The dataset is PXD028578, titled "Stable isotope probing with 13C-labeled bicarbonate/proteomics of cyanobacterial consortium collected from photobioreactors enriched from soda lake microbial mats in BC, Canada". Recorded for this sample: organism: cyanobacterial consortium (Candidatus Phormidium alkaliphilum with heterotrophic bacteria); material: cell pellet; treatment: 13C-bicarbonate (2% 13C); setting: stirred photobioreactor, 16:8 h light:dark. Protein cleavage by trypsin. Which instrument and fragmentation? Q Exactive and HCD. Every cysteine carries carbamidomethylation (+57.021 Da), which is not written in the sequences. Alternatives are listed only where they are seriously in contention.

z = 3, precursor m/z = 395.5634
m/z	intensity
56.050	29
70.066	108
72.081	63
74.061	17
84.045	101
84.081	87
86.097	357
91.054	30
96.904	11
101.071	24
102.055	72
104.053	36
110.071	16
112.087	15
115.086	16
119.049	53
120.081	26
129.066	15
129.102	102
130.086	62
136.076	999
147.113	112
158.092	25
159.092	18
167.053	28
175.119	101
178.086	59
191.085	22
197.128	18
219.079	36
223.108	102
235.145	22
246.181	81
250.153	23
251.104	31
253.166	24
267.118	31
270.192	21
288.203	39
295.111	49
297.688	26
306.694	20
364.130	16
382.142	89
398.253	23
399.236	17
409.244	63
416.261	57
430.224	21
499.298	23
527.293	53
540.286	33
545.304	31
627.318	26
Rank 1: LRQELEQLR
Estimated confidence: very high, 99%
Matched intensity: 27% | Bonds covered: 7 of 8 | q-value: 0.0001 | Precursor neutral mass: 1183.668 Da | Order not fixed by the main ion series: L1-R2
Labelled peaks: 86.097 immonium L/I, 175.119 y1, 84.045 immonium E-H2O, 102.055 immonium E, 416.261 y3, 527.293 b4, 288.203 y2, 545.304 y4, 158.092 y1-NH3, 101.071 immonium Q, 253.166 b2-NH3, 398.253 b3, 499.298 a4, 270.192 b2, 399.236 y3-NH3, 112.087 immonium R-NH3